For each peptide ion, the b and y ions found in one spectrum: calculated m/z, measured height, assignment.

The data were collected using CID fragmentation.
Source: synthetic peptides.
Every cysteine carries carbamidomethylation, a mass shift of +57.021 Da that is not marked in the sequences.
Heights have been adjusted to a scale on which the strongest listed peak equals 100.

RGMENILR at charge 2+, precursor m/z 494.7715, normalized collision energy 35
175.119 58 y1
288.203 6 y2
345.170 6 b3
401.287 6 y3
474.213 47 b4
515.330 47 y4
588.256 39 b5
644.373 8 y5
701.340 72 b6
775.413 14 y6
814.424 100 b7
832.435 56 y7

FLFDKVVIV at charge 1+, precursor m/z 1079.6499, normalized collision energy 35
408.228 1 b3
523.255 4 b4
557.402 2 y5
651.350 10 b5
672.429 1 y6
750.419 36 b6
819.497 1 y7
849.487 60 b7
962.571 100 b8

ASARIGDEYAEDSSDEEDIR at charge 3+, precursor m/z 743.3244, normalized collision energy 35
288.203 29 y2
386.215 7 b4
400.698 2 b8^2+
403.230 17 y3
432.191 2 y7^2+
475.707 6 y8^2+
482.230 18 b9^2+
499.299 9 b5
517.749 49 b10^2+
532.273 27 y4
533.220 13 y9^2+
556.320 8 b6
582.270 62 b11^2+
597.741 13 y10^2+
633.260 14 y11^2+
639.784 100 b12^2+
661.315 37 y5
671.347 19 b7
683.299 99 b13^2+
714.792 20 y12^2+
726.815 35 b14^2+
776.342 73 y6
779.313 5 y13^2+
784.329 47 b15^2+
800.390 20 b8
836.826 3 y14^2+
848.850 43 b16^2+
863.374 80 y7
865.337 6 y15^2+
913.372 37 b17^2+
921.879 5 y16^2+
950.406 61 y8
963.453 37 b9
970.885 90 b18^2+
999.930 2 y17^2+
1027.427 86 b19^2+
1034.490 36 b10
1035.448 16 y18^2+
1065.433 58 y9
1078.964 1 y19^2+
1163.533 20 b11
1194.476 24 y10
1265.513 7 y11
1278.560 5 b12
1365.592 1 b13

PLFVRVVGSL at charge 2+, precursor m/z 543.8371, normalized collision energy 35
211.144 19 b2
219.134 5 y2
276.155 7 y3
307.195 2 b5^2+
356.729 7 b6^2+
358.213 11 b3
375.224 3 y4
406.263 21 b7^2+
434.774 6 b8^2+
438.769 3 y8^2+
457.281 7 b4
474.292 3 y5
478.290 19 b9^2+
495.311 4 y9^2+
613.382 7 b5
630.393 17 y6
712.450 15 b6
729.462 28 y7
811.519 38 b7
868.540 12 b8
876.530 100 y8
955.572 7 b9
989.614 9 y9

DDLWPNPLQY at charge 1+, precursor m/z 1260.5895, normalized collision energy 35
520.277 19 y4
530.225 4 b4
634.320 2 y5
731.372 100 y6
741.320 3 b6
917.452 25 y7
951.457 17 b8
1030.536 4 y8
1079.516 40 b9

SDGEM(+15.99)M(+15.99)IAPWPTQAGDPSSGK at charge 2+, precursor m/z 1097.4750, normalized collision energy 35
475.251 25 y5
590.278 2 y6
647.299 9 y7
683.201 3 b6
718.337 8 y8
756.378 1 y15^2+
796.285 13 b7
829.896 2 y16^2+
846.395 4 y9
867.322 23 b8
903.413 4 y17^2+
947.443 4 y10
964.375 4 b9
967.935 2 y18^2+
996.445 9 y19^2+
1044.496 87 y11
1150.454 36 b10
1230.575 5 y12
1247.507 1 b11
1327.628 100 y13
1348.555 4 b12
1398.665 56 y14
1476.613 5 b13
1511.749 3 y15
1547.651 5 b14
1604.672 2 b15
1658.784 2 y16
1719.699 19 b16